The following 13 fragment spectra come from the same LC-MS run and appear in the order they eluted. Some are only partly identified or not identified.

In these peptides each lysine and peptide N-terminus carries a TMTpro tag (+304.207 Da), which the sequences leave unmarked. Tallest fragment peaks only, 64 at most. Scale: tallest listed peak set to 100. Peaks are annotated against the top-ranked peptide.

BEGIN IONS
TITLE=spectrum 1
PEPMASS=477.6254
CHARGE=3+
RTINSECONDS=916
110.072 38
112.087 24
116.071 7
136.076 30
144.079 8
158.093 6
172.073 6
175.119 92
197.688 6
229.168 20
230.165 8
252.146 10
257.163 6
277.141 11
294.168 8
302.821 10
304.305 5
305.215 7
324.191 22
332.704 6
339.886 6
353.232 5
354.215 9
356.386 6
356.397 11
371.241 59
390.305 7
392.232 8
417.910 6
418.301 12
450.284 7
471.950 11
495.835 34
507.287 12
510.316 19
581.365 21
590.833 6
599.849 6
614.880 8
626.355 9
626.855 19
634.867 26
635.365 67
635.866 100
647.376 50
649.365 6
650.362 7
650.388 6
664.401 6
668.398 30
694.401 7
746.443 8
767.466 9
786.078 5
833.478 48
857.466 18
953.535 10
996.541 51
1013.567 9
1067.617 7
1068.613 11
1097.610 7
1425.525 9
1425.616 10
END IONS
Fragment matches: 110.072: imm H; 112.087: imm R-NH3; 136.076: imm Y; 158.093: y1-NH3; 175.119: y1; 257.163: y2-NH3; 294.168: internal-HR; 305.215: tag ion; 324.191: y5-NH3(2+); 332.704: y5(2+); 353.232: y3-H2O; 354.215: y3-NH3; 371.241: y3; 390.305: a1; 418.301: b1; 471.950: p-NH3(3+); 507.287: y8(2+); 510.316: y4-NH3; 581.365: b2; 647.376: y5-NH3; 650.388: b3-H2O; 664.401: y5; 668.398: b3; 746.443: y6-NH3; 767.466: b4; 833.478: y7-NH3; 996.541: y8-NH3; 1013.567: y8
Peptide: LYSVHRPVR
Reliability: confident, 99%
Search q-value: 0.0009; Organism: Mus musculus

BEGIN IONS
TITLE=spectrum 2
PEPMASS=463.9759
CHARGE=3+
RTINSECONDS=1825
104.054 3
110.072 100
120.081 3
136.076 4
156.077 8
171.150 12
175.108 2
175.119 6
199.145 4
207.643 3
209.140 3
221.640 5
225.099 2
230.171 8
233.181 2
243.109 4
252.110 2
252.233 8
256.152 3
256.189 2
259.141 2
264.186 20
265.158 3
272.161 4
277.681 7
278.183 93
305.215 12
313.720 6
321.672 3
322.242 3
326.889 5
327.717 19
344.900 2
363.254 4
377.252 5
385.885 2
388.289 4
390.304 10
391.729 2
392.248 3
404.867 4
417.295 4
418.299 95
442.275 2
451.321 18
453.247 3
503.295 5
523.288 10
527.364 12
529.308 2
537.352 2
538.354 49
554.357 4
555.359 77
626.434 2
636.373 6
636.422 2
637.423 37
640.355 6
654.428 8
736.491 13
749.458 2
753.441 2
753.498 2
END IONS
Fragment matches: 110.072: imm H; 171.150: internal-VV-CO; 199.145: internal-VV; 278.183: b2(2+); 305.215: tag ion; 327.717: b3(2+); 377.252: b4(2+); 390.304: a1; 418.299: b1; 451.321: y1; 527.364: a2; 537.352: b2-H2O; 538.354: y2; 555.359: b2; 626.434: a3; 636.422: b3-H2O; 637.423: y3; 654.428: b3; 736.491: y4; 753.498: b4
Peptide: LHVVVSK
Reliability: confident, 98%
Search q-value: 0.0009; Organism: Mus musculus
Further peaks fit a co-eluting peptide: SMILHNITR (3+), giving 175.119: y1; 503.295: y4; 523.288: b2; 636.373: b3; 640.355: y5; 749.458: b4; 753.441: y6

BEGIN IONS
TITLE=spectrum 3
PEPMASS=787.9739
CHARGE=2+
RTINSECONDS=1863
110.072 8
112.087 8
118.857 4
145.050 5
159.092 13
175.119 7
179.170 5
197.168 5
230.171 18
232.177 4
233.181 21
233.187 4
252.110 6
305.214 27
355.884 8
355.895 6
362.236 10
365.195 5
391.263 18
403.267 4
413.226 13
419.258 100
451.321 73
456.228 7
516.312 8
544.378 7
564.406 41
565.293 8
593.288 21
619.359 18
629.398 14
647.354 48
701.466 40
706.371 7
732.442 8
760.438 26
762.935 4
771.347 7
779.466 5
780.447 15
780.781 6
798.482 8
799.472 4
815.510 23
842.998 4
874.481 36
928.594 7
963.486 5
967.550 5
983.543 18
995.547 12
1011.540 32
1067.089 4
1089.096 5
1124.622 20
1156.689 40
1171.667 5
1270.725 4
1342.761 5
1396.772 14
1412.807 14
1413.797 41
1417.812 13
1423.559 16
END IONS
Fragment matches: 110.072: imm H; 252.110: internal-NH; 305.214: tag ion; 365.195: internal-LNH; 391.263: a1; 419.258: b1; 451.321: y1; 456.228: internal-PMLN; 516.312: b2; 564.406: y2; 593.288: internal-PMLNH; 619.359: a3; 647.354: b3; 701.466: y3; 706.371: internal-PMLNHL; 732.442: a4; 760.438: b4; 779.466: p-NH3(2+); 798.482: y4-NH3; 815.510: y4; 874.481: b5; 928.594: y5; 983.543: a6; 1011.540: b6; 1124.622: b7; 1156.689: y7
Peptide: NPMLNHLK
Reliability: confident, 99%
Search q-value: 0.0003

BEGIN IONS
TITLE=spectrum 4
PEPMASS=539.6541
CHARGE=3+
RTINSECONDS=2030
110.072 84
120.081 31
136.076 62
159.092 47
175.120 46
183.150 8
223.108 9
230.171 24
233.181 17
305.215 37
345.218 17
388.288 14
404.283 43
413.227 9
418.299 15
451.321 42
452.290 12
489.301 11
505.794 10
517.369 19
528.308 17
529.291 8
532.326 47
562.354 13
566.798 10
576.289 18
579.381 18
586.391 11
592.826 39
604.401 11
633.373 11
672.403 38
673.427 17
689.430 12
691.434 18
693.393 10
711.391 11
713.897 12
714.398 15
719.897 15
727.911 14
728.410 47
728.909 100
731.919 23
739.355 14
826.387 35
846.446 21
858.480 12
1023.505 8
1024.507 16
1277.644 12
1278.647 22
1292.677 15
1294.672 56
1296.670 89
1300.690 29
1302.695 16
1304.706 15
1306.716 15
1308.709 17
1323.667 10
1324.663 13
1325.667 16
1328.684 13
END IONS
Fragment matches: -
Peptide: no reliable match

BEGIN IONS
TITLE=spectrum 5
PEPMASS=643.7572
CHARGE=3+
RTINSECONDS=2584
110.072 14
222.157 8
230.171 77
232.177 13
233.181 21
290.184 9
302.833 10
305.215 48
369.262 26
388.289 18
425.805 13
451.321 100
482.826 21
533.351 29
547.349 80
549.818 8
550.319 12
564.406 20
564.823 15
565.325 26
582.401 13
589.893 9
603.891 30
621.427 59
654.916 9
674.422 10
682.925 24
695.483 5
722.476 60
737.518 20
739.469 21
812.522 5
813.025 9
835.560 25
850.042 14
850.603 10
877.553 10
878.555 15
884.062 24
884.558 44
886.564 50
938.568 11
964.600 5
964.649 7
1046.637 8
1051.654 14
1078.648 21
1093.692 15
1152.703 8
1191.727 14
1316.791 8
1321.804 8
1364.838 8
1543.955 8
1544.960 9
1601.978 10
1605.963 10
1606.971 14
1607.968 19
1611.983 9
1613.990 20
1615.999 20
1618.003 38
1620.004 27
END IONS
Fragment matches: 305.215: tag ion; 369.262: b1(2+); 425.805: b2(2+); 451.321: y1; 482.826: b3(2+); 547.349: b4(2+); 564.406: y2; 603.891: b5(2+); 621.427: y3; 682.925: b7(2+); 722.476: y4; 737.518: b1; 739.469: b8(2+); 835.560: y5; 850.603: b2; 964.600: y6; 964.649: b3; 1078.648: y7; 1093.692: b4; 1191.727: y8; 1364.838: b7
Peptide: KINELTGIK via the M+1 peak
Reliability: probable, 90%

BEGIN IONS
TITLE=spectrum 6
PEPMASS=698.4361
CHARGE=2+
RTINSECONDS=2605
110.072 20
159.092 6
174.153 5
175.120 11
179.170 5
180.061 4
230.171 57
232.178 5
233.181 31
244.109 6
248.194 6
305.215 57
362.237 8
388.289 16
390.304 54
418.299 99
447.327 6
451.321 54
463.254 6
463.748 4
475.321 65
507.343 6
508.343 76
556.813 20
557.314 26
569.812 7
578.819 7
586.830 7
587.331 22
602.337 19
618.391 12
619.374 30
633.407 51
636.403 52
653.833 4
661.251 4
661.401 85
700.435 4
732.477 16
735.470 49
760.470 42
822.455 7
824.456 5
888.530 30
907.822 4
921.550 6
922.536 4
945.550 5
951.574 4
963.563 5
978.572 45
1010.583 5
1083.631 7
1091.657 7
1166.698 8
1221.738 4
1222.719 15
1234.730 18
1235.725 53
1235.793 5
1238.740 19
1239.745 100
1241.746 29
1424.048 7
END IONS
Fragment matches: 159.092: imm W; 244.109: internal-GW; 305.215: tag ion; 390.304: a1; 418.299: b1; 447.327: a2; 451.321: y1; 475.321: b2; 508.343: y2; 618.391: y3-H2O; 619.374: y3-NH3; 633.407: a3; 636.403: y3; 661.401: b3; 732.477: a4; 735.470: y4; 760.470: b4; 888.530: b5; 921.550: y5; 945.550: b6; 978.572: y6
Peptide: LGWVQGK
Reliability: confident, 99%
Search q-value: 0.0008; Organism: Mus musculus

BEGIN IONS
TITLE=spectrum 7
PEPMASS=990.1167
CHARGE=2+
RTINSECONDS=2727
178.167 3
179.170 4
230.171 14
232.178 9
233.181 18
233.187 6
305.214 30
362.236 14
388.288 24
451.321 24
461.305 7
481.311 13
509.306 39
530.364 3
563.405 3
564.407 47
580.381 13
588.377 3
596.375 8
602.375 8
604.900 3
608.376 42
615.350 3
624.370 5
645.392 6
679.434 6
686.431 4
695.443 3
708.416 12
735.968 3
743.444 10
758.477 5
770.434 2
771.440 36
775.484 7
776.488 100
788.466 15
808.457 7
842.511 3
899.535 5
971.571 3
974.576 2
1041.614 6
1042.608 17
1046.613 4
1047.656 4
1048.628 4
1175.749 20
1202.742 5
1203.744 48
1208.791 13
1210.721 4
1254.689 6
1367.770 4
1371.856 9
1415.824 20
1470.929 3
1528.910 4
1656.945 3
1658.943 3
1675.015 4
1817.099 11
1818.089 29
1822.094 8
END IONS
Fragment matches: 305.214: tag ion; 362.236: b1; 451.321: y1; 481.311: a2; 509.306: b2; 530.364: internal-KP; 564.407: y2; 580.381: a3; 596.375: internal-YK; 602.375: b5(2+); 604.900: y5(2+); 608.376: b3; 645.392: internal-KPD; 679.434: y3; 686.431: y6(2+); 695.443: internal-VYK; 708.416: b7(2+); 735.968: y7(2+); 743.444: a4; 758.477: y4-H2O; 771.440: b4; 776.488: y4; 808.457: internal-YKPD; 842.511: internal-FVYK; 1175.749: a5; 1203.744: b5; 1208.791: y5; 1371.856: y6; 1415.824: b7; 1470.929: y7; 1528.910: b8
Peptide: GFVYKPDLK
Reliability: confident, 99%
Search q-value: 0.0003; Organism: Mus musculus

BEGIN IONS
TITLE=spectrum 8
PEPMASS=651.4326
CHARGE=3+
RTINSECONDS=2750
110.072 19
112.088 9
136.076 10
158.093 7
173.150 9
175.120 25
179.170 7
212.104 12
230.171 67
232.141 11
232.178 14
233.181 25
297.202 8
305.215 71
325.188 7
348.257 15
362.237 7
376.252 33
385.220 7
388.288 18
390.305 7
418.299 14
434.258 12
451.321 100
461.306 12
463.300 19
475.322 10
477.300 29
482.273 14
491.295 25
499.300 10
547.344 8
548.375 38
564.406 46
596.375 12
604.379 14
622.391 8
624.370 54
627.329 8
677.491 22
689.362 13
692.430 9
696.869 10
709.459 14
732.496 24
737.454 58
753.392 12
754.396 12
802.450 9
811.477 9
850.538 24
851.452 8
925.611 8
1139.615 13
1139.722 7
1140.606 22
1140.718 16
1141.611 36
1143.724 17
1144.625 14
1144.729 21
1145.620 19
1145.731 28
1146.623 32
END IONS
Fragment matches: 305.215: tag ion; 434.258: b1; 451.321: y1; 547.344: b2; 564.406: y2; 732.496: y4
Peptide: ELQKLPALK
Reliability: probable, 90%
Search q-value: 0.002; Organism: Mus musculus

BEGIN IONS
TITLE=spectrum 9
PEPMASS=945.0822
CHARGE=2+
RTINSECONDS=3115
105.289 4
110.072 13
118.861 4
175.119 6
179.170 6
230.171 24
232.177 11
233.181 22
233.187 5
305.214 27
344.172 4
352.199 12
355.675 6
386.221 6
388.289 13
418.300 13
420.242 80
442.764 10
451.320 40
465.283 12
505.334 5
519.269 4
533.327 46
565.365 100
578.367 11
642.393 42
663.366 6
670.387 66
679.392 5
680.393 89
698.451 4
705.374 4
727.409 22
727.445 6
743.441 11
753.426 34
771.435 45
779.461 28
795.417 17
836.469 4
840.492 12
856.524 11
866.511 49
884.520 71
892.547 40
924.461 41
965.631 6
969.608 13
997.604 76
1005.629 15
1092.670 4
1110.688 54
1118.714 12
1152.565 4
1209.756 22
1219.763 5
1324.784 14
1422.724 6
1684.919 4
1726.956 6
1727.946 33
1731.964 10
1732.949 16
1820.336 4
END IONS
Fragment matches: 305.214: tag ion; 418.300: b1; 451.320: y1; 565.365: y2; 779.461: b4; 866.511: y4-H2O; 884.520: y4; 892.547: b5; 997.604: y5; 1005.629: b6; 1110.688: y6; 1324.784: b8
Peptide: ITM(+15.99)IILRYNK
Reliability: possible, 55%

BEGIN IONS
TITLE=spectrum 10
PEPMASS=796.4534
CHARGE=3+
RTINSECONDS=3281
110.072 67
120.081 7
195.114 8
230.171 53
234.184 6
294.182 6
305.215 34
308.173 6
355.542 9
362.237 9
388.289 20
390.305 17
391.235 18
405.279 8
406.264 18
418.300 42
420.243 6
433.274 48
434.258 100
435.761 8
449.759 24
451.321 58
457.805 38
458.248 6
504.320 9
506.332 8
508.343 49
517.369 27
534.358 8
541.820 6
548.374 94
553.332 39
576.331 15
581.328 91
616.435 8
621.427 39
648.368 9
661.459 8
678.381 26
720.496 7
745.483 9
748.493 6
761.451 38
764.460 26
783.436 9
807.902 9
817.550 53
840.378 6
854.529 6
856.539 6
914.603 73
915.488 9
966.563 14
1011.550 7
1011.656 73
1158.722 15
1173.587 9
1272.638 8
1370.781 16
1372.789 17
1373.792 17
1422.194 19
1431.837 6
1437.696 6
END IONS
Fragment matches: 110.072: imm H; 120.081: imm F; 305.215: tag ion; 308.173: internal-HGL; 362.237: b1; 405.279: a2; 433.274: b2; 451.321: y1; 548.374: y2; 661.459: y3; 783.436: b6-H2O; 915.488: b7; 1011.550: b8-NH3; 1272.638: b10
Peptide: GAPPSSNIEDFHGLLPK
Reliability: likely, 65%
Further peaks fit a co-eluting peptide: EFPPPVLGK (2+), giving 508.343: y2; 581.328: b2; 621.427: y3; 678.381: b3; 720.496: y4; 817.550: y5; 914.603: y6; 1011.656: y7; 1158.722: y8

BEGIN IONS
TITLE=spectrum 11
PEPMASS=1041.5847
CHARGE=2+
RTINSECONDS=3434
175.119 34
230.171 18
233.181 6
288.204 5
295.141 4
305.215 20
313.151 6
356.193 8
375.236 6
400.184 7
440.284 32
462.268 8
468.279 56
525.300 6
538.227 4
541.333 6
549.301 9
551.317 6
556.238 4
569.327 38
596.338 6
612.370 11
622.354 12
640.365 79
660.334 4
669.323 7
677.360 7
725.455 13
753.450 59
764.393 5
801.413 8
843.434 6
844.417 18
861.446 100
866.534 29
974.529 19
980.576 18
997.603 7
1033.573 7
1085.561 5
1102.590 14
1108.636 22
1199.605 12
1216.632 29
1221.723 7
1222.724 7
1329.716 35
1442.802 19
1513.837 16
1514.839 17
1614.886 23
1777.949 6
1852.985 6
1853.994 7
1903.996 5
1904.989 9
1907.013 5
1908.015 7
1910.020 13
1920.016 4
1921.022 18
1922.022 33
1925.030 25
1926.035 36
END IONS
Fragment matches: 175.119: y1; 288.204: y2; 295.141: internal-PSQ-H2O; 305.215: tag ion; 313.151: internal-PSQ; 356.193: internal-LNQ; 375.236: y3; 400.184: internal-PSQS; 440.284: a1; 462.268: y4; 468.279: b1; 541.333: a2; 549.301: y5; 551.317: b2-H2O; 569.327: b2; 612.370: a3; 622.354: b3-H2O; 640.365: b3; 660.334: y6-NH3; 677.360: y6; 725.455: a4; 753.450: b4; 764.393: y7; 843.434: y8-H2O; 844.417: y8-NH3; 861.446: y8; 866.534: b5; 974.529: y9; 980.576: b6; 1085.561: y10-NH3; 1102.590: y10; 1108.636: b7; 1199.605: y11-NH3; 1216.632: y11; 1221.723: b8; 1222.724: b8 13C; 1329.716: y12; 1442.802: y13; 1513.837: y14; 1514.839: y14 13C; 1614.886: y15; 1777.949: b14-NH3
Peptide: YTAILNQIPSQSSSIR
Reliability: confident, 99%
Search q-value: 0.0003; Organism: Mus musculus

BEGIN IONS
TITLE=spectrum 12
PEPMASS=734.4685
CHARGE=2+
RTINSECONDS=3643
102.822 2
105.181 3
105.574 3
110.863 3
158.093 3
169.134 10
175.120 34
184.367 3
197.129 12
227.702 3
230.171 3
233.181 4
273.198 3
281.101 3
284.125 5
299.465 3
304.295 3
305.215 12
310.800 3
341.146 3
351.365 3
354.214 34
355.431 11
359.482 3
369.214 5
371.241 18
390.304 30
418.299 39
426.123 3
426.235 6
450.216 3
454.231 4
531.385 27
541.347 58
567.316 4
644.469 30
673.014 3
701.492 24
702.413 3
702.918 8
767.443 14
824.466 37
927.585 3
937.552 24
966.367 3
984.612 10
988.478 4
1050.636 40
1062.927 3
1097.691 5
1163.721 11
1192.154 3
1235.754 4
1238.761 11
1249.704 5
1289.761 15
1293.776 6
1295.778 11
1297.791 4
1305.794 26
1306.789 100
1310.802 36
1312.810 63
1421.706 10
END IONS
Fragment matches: 158.093: y1-NH3; 169.134: internal-PV-CO; 175.120: y1; 197.129: internal-PV; 284.125: internal-GPE; 305.215: tag ion; 341.146: internal-GPEG; 354.214: y3-NH3; 371.241: y3; 390.304: a1; 418.299: b1; 531.385: b2; 541.347: y5; 644.469: b3; 701.492: b4; 767.443: y7; 824.466: y8; 927.585: b6; 937.552: y9; 984.612: b7; 1050.636: y10; 1097.691: b8
Peptide: ILLGPEGIPVR
Reliability: confident, 99%
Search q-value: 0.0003; Organism: Mus musculus

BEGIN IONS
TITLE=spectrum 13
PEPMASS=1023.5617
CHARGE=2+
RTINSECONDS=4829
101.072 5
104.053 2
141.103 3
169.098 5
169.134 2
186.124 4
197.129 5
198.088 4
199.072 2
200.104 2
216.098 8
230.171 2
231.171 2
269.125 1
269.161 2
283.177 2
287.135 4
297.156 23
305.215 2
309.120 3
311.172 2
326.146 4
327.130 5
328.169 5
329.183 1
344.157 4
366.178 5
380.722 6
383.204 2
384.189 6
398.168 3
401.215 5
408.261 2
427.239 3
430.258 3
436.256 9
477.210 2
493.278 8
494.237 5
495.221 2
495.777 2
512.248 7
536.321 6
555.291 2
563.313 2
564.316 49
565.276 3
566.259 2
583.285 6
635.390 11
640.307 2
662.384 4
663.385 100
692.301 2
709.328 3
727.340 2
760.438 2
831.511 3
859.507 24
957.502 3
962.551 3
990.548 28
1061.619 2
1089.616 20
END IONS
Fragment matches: 101.072: imm Q; 104.053: imm M; 141.103: internal-PA-CO; 169.098: internal-PA; 169.134: internal-VP-CO; 197.129: internal-VP; 198.088: internal-QS-H2O; 200.104: internal-AQ; 216.098: internal-QS; 231.171: y2; 269.125: internal-AQS-H2O; 287.135: internal-AQS; 297.156: internal-PAQ; 305.215: tag ion; 326.146: internal-QSQ-H2O; 328.169: internal-PVM; 329.183: internal-AGSL; 344.157: internal-QSQ; 384.189: internal-PAQS; 408.261: a1; 427.239: internal-VPVM; 436.256: b1; 493.278: b2; 512.248: internal-PAQSQ; 536.321: a3; 564.316: b3; 583.285: internal-PAQSQA; 635.390: a4; 663.385: b4; 760.438: b5; 831.511: a6; 859.507: b6; 957.502: y10; 962.551: a7; 990.548: b7; 1061.619: a8; 1089.616: b8
Peptide: MGAVPVMVPAQSQAGSLV
Reliability: confident, 99%
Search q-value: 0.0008; Organism: Mus musculus

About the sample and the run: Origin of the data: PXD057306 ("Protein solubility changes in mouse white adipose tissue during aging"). Taxonomy: Mus musculus. The study examines how protein solubility (the insoluble proteome) changes in mouse white adipose tissue with aging. Soluble and insoluble tissue fractions were labeled with 18-plex TMT, pooled into one mix, and analyzed as a series of basic pH reverse phase fractions. Experimental condition: run type: fraction series; material: white adipose tissue; fraction: basic pH reverse phase fraction 40. The proteins were cleaved with trypsin. Measured on Q Exactive HF (HCD).